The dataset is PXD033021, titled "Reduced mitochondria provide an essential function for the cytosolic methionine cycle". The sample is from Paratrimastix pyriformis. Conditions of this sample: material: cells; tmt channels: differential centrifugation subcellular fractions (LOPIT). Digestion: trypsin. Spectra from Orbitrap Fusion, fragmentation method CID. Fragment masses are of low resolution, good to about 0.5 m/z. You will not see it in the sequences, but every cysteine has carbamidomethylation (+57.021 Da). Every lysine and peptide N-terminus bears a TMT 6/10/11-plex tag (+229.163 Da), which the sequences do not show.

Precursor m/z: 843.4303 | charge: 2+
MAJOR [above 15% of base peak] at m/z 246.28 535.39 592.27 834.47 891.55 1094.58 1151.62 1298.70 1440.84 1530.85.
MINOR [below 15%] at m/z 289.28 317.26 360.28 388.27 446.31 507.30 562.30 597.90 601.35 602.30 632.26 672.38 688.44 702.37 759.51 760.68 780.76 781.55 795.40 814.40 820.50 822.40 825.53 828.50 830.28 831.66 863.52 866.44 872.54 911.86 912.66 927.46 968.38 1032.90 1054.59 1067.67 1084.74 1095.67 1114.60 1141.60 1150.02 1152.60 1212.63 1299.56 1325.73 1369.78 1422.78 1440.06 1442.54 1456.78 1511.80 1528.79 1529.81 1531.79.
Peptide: SAFGPMAYSAIDAR
Probability correct: 0.99
Formula: C72[13C]4H117N18[15N]O22S
Calculated mass: 1684.8446 Da
Bonds covered: 12 of 13
From protein: Citrate lyase alpha chain (PAPYR_9652, A0ABQ8U7X2)
Residues: 204-217
Observed mass: 1684.846 Da
Order taken from the database: P5-M6
Identified fragments: y2 = 246.28; y6 = 632.26; y7 = 795.40; y8 = 866.44; y10 = 1094.58; y11 = 1151.62; y12 = 1298.70; y13 = 1369.78; b1 = 317.26; b2 = 388.27; b3 = 535.39; b4 = 592.27; b6 = 820.50; b7 = 891.55; b8 = 1054.59; b9 = 1141.60; b10 = 1212.63; b11 = 1325.73; b12 = 1440.84; b13 = 1511.80; b5-NH3 = 672.38; b12-H2O = 1422.78; a1 = 289.28; a2 = 360.28; a3 = 507.30; a7 = 863.52; parent-H2O^2 = 834.47; y10+i = 1095.67; y11+i = 1152.60; y12+i = 1299.56